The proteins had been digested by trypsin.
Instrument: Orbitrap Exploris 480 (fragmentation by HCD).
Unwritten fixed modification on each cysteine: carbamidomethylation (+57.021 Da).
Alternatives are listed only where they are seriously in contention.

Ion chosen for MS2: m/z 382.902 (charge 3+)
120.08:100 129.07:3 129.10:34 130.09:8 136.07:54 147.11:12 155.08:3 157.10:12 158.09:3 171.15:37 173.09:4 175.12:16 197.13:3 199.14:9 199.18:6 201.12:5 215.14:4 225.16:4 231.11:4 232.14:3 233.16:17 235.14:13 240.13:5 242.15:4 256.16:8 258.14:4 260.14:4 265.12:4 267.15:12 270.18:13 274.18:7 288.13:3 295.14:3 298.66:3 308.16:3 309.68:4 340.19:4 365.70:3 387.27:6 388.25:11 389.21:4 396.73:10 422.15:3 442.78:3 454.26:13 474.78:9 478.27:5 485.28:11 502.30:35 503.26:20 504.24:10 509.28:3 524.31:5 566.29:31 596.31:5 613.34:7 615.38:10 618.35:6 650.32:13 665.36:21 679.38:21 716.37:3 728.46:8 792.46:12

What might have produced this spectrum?
  VVGVLLGSM[Oxidation]KK	99%

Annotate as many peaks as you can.
171.15 (a2); 502.30 (y5-CH4SO); 129.10 (y1-H2O); 566.29 (y5); 679.38 (y6); 270.18 (int. GVL); 147.11 (y1); 792.46 (y7); 396.73 (y7(2+)); 615.38 (y6-CH4SO); 474.78 (y9(2+)); 199.14 (b2); 256.16 (b3); 130.09 (y1-NH3); 728.46 (y7-CH4SO); 524.31 (y10(2+)); 240.13 (int. LGS-H2O); 340.19 (y6(2+)); 258.14 (int. LGS); 509.28 (y4); 442.78 (y9-CH4SO(2+))

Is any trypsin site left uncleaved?
1 altogether: after K10.